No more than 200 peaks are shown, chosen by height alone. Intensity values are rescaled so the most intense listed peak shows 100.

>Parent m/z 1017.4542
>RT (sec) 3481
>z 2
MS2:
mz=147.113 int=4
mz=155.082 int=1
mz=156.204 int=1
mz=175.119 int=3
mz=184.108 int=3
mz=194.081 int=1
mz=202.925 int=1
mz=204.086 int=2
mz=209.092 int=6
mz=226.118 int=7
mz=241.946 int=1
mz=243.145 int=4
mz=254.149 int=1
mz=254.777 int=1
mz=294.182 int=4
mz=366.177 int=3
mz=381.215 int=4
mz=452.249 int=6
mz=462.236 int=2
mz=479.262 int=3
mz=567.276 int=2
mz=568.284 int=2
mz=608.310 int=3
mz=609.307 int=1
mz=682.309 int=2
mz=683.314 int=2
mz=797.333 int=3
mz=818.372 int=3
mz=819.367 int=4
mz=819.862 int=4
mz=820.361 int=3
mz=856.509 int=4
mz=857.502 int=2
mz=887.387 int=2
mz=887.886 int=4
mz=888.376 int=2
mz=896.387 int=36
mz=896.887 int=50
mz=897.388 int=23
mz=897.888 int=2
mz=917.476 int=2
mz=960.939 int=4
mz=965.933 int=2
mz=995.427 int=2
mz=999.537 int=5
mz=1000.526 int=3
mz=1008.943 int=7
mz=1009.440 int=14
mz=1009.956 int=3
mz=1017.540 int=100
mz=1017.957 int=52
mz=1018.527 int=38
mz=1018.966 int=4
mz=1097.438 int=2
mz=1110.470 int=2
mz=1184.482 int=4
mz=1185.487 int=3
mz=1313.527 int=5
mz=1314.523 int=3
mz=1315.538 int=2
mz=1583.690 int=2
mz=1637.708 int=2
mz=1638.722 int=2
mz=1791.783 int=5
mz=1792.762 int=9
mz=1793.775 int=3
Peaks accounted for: y1 147.113 | y2 294.182 | y3 381.215 | y4 452.249 | y5 567.276 | y6 682.309 | y7 797.333 | y10 1097.438 | y11 1184.482 | y12 1313.527 | y15 1637.708 | y15++ 819.367 | y17 1791.783 | y17++ 896.387 | b2 243.145 | b6 608.310 | y17-H2O++ 887.387 | y17-NH3++ 887.886 | b2-NH3 226.118 | prec-NH3++ 1008.943 | PG internal 155.082 | PGPN internal 366.177 | PGPNI internal 479.262 | y5 isotope 568.284 | y6 isotope 683.314 | y15++ isotope 819.862 | y15++ 2nd isotope 820.361 | y17++ isotope 896.887 | y17++ 2nd isotope 897.388 | y17++ 3rd isotope 897.888 | prec-NH3++ isotope 1009.440 | y11 isotope 1185.487 | y12 isotope 1314.523 | y15 isotope 1638.722
Potential peptides:
#1 NKPGPNIESGNEDDDASFK (confidence 99%)
Theoretical neutral mass: 2032.8974 Da | Precursor error: -1.7 ppm | Explained intensity: 46% | Cleavages seen: 13 of 18 | Protein's organism: Homo sapiens | Observed mass: 2032.894 Da | Residues the ladder does not order: N1-K2, P3-G4, P5-N6, G10-E12

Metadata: The study's record names Homo sapiens and Mus musculus. The proteins were cleaved with trypsin. Spectra were acquired on Q Exactive.